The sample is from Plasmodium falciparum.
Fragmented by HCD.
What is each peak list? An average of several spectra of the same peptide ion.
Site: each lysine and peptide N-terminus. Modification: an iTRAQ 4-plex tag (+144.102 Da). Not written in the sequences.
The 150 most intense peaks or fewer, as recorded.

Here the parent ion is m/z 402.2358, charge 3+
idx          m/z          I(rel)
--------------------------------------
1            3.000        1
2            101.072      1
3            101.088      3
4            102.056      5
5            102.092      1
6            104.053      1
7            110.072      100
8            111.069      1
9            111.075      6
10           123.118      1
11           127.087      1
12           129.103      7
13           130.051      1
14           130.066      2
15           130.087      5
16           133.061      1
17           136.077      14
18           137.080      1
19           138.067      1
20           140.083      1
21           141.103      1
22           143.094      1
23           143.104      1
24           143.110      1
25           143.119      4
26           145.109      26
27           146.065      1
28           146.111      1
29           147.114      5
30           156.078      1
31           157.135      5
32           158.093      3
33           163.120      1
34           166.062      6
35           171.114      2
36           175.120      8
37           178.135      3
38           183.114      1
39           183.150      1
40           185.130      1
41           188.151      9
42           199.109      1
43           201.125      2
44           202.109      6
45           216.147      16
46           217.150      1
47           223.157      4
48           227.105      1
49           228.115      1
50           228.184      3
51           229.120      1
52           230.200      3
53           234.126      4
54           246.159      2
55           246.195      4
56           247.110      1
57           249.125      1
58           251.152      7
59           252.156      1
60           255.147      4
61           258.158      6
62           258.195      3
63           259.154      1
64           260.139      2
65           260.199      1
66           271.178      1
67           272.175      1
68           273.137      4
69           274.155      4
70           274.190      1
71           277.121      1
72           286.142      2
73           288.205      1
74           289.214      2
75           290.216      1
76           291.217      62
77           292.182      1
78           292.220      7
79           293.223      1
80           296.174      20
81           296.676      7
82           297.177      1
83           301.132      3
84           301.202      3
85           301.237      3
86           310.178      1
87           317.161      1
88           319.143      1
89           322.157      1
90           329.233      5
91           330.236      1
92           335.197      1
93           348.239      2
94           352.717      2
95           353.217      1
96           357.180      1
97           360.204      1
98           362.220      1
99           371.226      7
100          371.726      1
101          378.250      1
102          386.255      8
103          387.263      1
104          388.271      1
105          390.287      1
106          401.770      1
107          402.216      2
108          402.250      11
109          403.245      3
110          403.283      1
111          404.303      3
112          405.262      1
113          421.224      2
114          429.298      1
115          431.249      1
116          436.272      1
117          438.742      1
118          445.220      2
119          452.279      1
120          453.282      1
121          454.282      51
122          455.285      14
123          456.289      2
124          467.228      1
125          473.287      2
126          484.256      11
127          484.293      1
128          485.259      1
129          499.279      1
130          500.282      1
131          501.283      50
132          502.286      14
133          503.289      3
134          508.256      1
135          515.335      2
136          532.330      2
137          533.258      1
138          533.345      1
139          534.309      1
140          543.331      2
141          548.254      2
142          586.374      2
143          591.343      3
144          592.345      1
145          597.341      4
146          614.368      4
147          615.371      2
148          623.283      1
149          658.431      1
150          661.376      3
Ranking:
1. AIGDLHYK | 0.99
Modifications: only the fixed ones
Molecular formula: C50[13C]6H89N13[15N]2O14
Calculated mass: 1203.6855 Da
Order not fixed by the main ion series: none
Matched peaks:
- imm. H, 110.072
- imm. H 13C, 111.075
- imm. Y, 136.077
- imm. Y 13C, 137.080
- internal-IG-CO, 143.119
- cleaved tag, 145.109
- cleaved tag 13C, 146.111
- internal-IG, 171.114
- a1, 188.151
- internal-DL-CO, 201.125
- b1, 216.147
- b1 13C, 217.150
- internal-LH-CO, 223.157
- internal-DL, 229.120
- internal-LH, 251.152
- internal-LH 13C, 252.156
- internal-HY-CO, 273.137
- y1-NH3, 274.190
- internal-IGD, 286.142
- y1, 291.217
- y1 13C, 292.220
- y1 13C2, 293.223
- y3^2+, 296.174
- y3^2+ 13C, 296.676
- y3^2+ 13C2, 297.177
- internal-HY, 301.132
- a2, 301.237
- b2, 329.233
- b2 13C, 330.236
- y4^2+, 352.717
- y4^2+ 13C, 353.217
- b3, 386.255
- b3 13C, 387.263
- y2-H2O, 436.272
- y6^2+, 438.742
- y2, 454.282
- y2 13C, 455.285
- y2 13C2, 456.289
- a4, 473.287
- b4, 501.283
- b4 13C, 502.286
- b4 13C2, 503.289
- a5, 586.374
- y3, 591.343
- y3 13C, 592.345
- b5, 614.368
- b5 13C, 615.371